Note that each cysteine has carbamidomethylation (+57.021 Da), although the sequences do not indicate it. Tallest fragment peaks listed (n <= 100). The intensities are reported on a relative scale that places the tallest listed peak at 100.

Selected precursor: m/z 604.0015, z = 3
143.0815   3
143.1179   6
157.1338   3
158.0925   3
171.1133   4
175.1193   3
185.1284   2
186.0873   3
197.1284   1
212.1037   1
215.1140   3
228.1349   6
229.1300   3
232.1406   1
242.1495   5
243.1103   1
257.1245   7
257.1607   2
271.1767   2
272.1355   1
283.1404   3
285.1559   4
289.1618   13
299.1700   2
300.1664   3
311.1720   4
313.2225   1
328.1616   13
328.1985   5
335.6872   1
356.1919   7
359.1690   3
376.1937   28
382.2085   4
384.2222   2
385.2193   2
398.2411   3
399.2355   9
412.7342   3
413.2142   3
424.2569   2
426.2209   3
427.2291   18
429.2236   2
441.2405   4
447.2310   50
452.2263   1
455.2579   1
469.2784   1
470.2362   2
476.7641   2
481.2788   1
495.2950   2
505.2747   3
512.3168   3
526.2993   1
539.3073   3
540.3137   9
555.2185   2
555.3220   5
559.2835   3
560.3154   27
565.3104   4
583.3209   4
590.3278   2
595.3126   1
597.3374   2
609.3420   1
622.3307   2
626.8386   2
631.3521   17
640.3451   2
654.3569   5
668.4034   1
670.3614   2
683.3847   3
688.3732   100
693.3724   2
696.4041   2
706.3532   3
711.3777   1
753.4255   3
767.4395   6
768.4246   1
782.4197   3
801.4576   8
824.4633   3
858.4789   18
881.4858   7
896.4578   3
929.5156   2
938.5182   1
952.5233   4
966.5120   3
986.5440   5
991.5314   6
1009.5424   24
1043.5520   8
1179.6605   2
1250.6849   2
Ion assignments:
175.1193 → y1
232.1406 → y2
289.1618 → y3
376.1937 → y4
447.2310 → y5
560.3154 → y6
631.3521 → y7
688.3732 → y8
801.4576 → y9
858.4789 → y10
929.5156 → y11
986.5440 → y12
1043.5520 → y13
143.0815 → b2
257.1245 → b4
328.1616 → b5
427.2291 → b6
540.3137 → b7
597.3374 → b8
654.3569 → b9
767.4395 → b10
824.4633 → b11
881.4858 → b12
952.5233 → b13
1009.5424 → b14
1250.6849 → b17
158.0925 → y1-NH3
215.1140 → y2-NH3
272.1355 → y3-NH3
359.1690 → y4-NH3
429.2236 → y5-H2O
670.3614 → y8-H2O
335.6872 → y8-H2O++
626.8386 → y16-H2O++
683.3847 → y17-H2O++
991.5314 → b14-H2O
229.1300 → a4
300.1664 → a5
399.2355 → a6
512.3168 → a7
143.1179 → int(AV-CO)
157.1338 → int(AL-CO)
171.1133 → int(AV)
185.1284 → int(AL)
186.0873 → int(AGG)
228.1349 → int(GAV)
242.1495 → int(AGI)
243.1103 → int(GGAG)
285.1559 → int(GGAV)
299.1700 → int(LGGA)
What it could be:
* AAGGAVIGGLGGAGIGALASGGR 99%
Mods: none
Theoretical neutral mass: 1808.9857 Da
Intensity explained: 79%
Bond coverage: 20 of 22
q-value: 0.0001
Precursor neutral mass: 1808.983 Da
Order taken from the database: none

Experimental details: Sampled organism(s): Methylocystis hydrogenophila. The study tests whether the type IIa methanotroph Methylocystis sp. strain SC2 can use hydrogen together with methane to raise biomass and protein yield. Cultures were grown at different CH4/O2 ratios with or without added H2, and their proteomes were compared by label-free proteomics. Proteins were digested with trypsin. Measured on Q Exactive.